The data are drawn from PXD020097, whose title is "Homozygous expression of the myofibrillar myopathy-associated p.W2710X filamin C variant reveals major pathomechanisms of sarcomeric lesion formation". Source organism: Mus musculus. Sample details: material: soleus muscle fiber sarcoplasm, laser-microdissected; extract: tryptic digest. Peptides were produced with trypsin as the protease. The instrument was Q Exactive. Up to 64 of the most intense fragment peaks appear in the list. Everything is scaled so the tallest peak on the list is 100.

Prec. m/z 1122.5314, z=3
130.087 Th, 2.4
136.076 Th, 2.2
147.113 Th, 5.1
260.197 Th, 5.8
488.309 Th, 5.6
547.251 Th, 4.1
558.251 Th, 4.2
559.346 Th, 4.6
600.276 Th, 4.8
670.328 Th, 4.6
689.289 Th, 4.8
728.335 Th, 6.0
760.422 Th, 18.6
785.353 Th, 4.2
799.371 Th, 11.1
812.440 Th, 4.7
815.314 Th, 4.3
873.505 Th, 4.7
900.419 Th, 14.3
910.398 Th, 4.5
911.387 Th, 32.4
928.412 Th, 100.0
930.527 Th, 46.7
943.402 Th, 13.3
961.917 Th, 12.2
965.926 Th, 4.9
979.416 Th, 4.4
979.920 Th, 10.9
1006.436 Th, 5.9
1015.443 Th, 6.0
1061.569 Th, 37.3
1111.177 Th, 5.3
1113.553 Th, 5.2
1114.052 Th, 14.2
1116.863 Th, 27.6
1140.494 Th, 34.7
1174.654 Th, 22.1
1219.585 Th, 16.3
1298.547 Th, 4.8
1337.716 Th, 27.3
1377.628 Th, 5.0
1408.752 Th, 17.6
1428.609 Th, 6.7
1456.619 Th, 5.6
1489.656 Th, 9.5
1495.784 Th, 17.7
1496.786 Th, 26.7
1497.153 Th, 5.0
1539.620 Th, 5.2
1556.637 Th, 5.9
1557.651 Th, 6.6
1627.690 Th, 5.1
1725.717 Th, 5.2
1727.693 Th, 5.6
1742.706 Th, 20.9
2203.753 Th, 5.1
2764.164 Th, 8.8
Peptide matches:
#1 (cam)-QREEQAEPDGTEEADKSAYLMGLNSADLLK: fair, 65%
Fragment assignments:
130.087 Th, 2.4 <y1-NH3>
136.076 Th, 2.2 <imm(Y)>
147.113 Th, 5.1 <y1>
260.197 Th, 5.8 <y2>
488.309 Th, 5.6 <y4>
547.251 Th, 4.1 <unknown>
558.251 Th, 4.2 <unknown>
559.346 Th, 4.6 <y5>
600.276 Th, 4.8 <b4>
670.328 Th, 4.6 <unknown>
689.289 Th, 4.8 <unknown>
728.335 Th, 6.0 <b5>
760.422 Th, 18.6 <y7>
785.353 Th, 4.2 <unknown>
799.371 Th, 11.1 <b6>
812.440 Th, 4.7 <y15^2+>
815.314 Th, 4.3 <unknown>
873.505 Th, 4.7 <y8>
900.419 Th, 14.3 <a7>
910.398 Th, 4.5 <b7-H2O>
911.387 Th, 32.4 <b7-NH3>
928.412 Th, 100.0 <b7>
930.527 Th, 46.7 <y9>
943.402 Th, 13.3 <unknown>
961.917 Th, 12.2 <unknown>
965.926 Th, 4.9 <unknown>
979.416 Th, 4.4 <b17^2+>
979.920 Th, 10.9 <unknown>
1006.436 Th, 5.9 <b18-NH3^2+>
1015.443 Th, 6.0 <unknown>
1061.569 Th, 37.3 <y10>
1111.177 Th, 5.3 <unknown>
1113.553 Th, 5.2 <y21^2+>
1114.052 Th, 14.2 <unknown>
1116.863 Th, 27.6 <parent-NH3^3+>
1140.494 Th, 34.7 <b9>
1174.654 Th, 22.1 <y11>
1219.585 Th, 16.3 <y23^2+>
1298.547 Th, 4.8 <unknown>
1337.716 Th, 27.3 <y12>
1377.628 Th, 5.0 <unknown>
1408.752 Th, 17.6 <y13>
1428.609 Th, 6.7 <unknown>
1456.619 Th, 5.6 <unknown>
1489.656 Th, 9.5 <unknown>
1495.784 Th, 17.7 <y14>
1496.786 Th, 26.7 <y14 13C>
1497.153 Th, 5.0 <b27^2+>
1539.620 Th, 5.2 <b13-NH3>
1556.637 Th, 5.9 <b13>
1557.651 Th, 6.6 <b13 13C>
1627.690 Th, 5.1 <b14>
1725.717 Th, 5.2 <unknown>
1727.693 Th, 5.6 <unknown>
1742.706 Th, 20.9 <b15>
2203.753 Th, 5.1 <unknown>
2764.164 Th, 8.8 <unknown>